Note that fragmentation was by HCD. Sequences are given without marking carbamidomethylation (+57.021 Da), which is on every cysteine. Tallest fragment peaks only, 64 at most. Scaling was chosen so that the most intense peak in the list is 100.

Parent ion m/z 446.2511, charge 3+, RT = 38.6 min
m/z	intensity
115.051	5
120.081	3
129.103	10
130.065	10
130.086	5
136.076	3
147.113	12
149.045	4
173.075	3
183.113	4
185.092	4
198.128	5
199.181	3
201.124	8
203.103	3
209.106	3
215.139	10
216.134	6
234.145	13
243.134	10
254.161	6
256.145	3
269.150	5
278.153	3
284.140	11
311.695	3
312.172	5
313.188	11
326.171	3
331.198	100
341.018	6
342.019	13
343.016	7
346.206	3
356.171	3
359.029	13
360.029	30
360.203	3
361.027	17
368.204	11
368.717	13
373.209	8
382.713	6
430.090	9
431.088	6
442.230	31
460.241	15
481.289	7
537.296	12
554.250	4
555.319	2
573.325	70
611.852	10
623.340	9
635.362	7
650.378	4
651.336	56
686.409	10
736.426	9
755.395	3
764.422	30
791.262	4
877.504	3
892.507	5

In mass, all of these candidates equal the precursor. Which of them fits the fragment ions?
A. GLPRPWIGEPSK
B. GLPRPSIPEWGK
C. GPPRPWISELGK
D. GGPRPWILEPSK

Answer: D
Ion types: b and y; matched: 5 for A, 1 for B, 1 for C and 14 for D.

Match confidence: secure
Annotated peaks: 115.051 b2; 129.103 y1-H2O; 130.086 y1-NH3; 147.113 y1; 185.092 internal PS; 215.139 internal LE-CO; 216.134 y2-H2O; 234.145 y2; 243.134 internal LE; 254.161 internal PR; 256.145 internal PW-CO; 284.140 internal PW; 313.188 y3-H2O; 326.171 b6^2; 331.198 y3; 368.204 b4; 382.713 b7^2; 442.230 y4-H2O; 460.241 y4; 537.296 internal PRPW; 555.319 y5-H2O; 573.325 y5; 611.852 y10^2; 623.340 a6; 650.378 internal PRPWI; 651.336 b6; 686.409 y6; 736.426 a7; 764.422 b7; 877.504 b8